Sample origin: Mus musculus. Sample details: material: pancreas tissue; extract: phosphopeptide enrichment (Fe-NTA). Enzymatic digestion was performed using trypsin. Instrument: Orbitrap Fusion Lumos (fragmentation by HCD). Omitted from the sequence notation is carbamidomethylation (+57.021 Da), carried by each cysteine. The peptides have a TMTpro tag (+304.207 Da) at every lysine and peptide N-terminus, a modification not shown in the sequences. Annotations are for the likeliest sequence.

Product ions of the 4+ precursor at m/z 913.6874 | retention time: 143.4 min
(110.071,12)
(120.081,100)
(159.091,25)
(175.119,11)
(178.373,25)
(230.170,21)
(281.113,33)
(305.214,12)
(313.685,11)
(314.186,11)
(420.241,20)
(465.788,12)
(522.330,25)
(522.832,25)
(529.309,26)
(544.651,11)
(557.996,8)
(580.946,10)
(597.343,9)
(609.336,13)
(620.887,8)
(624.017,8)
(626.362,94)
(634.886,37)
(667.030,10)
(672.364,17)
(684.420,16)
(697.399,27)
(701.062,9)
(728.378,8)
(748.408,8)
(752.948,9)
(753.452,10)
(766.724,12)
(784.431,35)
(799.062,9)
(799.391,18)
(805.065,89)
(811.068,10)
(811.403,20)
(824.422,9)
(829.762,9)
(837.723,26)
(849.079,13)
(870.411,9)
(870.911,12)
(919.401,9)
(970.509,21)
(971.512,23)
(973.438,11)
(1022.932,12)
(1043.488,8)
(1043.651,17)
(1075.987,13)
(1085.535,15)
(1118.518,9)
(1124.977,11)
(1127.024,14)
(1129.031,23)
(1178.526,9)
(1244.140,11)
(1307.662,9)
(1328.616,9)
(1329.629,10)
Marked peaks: 175.12 = y1 | 529.31 = y5 | 626.36 = y6 | 313.69 = y6++ | 697.40 = y7 | 784.43 = y8 | 970.51 = y9 | 1085.54 = y10 | 1328.62 = y12 | 465.79 = b6++ | 1043.65 = b7 | 522.33 = b7++ | 634.89 = b9++ | 684.42 = b10++ | 752.95 = b11++ | 609.34 = y6-NH3 | 110.07 = Imm-H | 159.09 = Imm-W | 305.21 = tag ion | 522.83 = b7++ 13C | 753.45 = b11++ 13C | 971.51 = y9 13C | 1329.63 = y12 13C
Best candidate: RELAGVLPQVHGS[+79.9663]WES[+79.9663]LNEDWSAPPASVR (90%)
Mods: phosphorylation on S13 and phosphorylation on S16
Formula: C149[13C]7H242N42[15N]2O53P2
Calculated monoisotopic mass: 3650.7245 Da
Intensity explained: 42%
Source protein: CDC42 effector protein 1 (Cdc42ep1, A0A0R4J0S1)
Position in protein: 356-384
Species: Mus musculus